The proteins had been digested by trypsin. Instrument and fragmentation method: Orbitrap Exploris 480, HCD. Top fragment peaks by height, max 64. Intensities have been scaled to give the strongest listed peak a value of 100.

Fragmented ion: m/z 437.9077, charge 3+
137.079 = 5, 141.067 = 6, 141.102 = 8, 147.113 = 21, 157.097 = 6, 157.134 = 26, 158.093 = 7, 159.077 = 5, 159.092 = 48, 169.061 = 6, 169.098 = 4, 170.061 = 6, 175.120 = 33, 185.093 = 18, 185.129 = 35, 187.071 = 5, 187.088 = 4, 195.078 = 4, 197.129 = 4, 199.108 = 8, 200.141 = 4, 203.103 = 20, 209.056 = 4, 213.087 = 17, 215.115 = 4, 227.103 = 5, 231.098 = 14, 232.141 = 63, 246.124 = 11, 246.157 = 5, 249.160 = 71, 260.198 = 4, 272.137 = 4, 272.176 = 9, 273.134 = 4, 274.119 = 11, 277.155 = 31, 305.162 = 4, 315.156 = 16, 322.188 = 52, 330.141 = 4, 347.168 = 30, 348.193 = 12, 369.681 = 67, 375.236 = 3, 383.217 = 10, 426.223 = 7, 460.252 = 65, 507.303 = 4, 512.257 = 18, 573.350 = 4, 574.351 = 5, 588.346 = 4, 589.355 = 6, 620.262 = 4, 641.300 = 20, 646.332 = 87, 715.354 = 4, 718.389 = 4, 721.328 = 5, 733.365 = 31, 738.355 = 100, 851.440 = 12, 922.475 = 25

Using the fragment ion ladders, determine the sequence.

With m/z 437.9077 and charge 3+, the precursor has a neutral mass of 1310.701 Da.

y series read C-terminus first; origin at water plus a proton (19.018):
y1 175.120: +156.102 = R
y2 246.157: +71.037 = A
y3 383.217: +137.060 = H
y4 512.257: +129.040 = E
y5 641.300: +129.043 = E
y6 738.355: +97.055 = P
y7 851.440: +113.085 = L/I
y8 922.475: +71.035 = A
From the end of the y ladder to the whole peptide (MH+): 389.23 = an open gap

Partial sequence: [gap 389.23]ALPEEHAR. Any L could be I.

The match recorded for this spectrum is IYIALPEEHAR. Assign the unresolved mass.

The gap of 389.23 is IYI, calculated 389.231.
Whole peptide: calculated 1310.698 Da, measured 1310.701.

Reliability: 99%
Peak assignments:
* 175.120 = y1
* 246.157 = y2
* 383.217 = y3
* 512.257 = y4
* 641.300 = y5
* 738.355 = y6
* 369.681 = y6++
* 851.440 = y7
* 426.223 = y7++
* 922.475 = y8
* 277.155 = b2
* 158.093 = y1-NH3
* 721.328 = y6-NH3
* 249.160 = a2
* 348.193 = int YIA